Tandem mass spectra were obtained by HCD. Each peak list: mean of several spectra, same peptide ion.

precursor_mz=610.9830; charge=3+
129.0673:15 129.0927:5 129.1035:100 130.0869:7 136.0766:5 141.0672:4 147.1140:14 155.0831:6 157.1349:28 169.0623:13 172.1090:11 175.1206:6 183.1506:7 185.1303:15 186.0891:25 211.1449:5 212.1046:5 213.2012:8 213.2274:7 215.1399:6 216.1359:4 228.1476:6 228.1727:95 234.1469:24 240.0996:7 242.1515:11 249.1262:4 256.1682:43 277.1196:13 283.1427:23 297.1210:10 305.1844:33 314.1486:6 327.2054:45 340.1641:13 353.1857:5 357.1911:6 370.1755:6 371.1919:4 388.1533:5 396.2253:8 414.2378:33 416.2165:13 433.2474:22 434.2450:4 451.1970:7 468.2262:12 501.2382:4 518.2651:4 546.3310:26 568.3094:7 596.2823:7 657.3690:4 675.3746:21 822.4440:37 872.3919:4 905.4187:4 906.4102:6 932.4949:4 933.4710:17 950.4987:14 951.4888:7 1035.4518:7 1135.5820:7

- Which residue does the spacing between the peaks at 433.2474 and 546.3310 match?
  Observed difference: 113.0836. Matching residue: leucine or isoleucine (L/I). Residue mass: 113.0841.

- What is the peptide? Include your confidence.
  [+57.0215]-VVASPGQGQQFEIQASK
ID confidence: 99%

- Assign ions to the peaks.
  129.10 -> a1 | 228.17 -> a2 | 327.21 -> b3 | 256.17 -> b2 | 822.44 -> y7 | 305.18 -> y3 | 414.24 -> b4 | 546.33 -> y5 | 186.09 -> int(GQ) | 234.15 -> y2 | 283.14 -> int(PGQ) | 433.25 -> y4 | 675.37 -> y6 | 933.47 -> y8-NH3 | 147.11 -> y1 | 950.50 -> y8 | 416.22 -> y4-NH3 | 277.12 -> int(FE) | 340.16 -> int(PGQG) | 468.23 -> int(PGQGQ) | 242.15 -> int(IQ) | 396.23 -> b4-H2O | 596.28 -> int(PGQGQQ) | 1135.58 -> y10 | 951.49 -> y8 isotope | 568.31 -> b6 | 130.09 -> y1-NH3 | 370.18 -> int(SPGQ) | 314.15 -> int(QGQ) | 155.08 -> int(PG) | 353.19 -> int(EIQ-H2O) | 657.37 -> y6-H2O | 371.19 -> int(EIQ) | 434.25 -> y4 isotope | 216.14 -> y2-H2O | 249.13 -> int(FE-CO) | 518.27 -> int(QFEI) | 932.49 -> y8-H2O

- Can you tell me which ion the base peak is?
  m/z 129.1035 is identified as a1, representing the first residue (V), charge 1+, minus CO.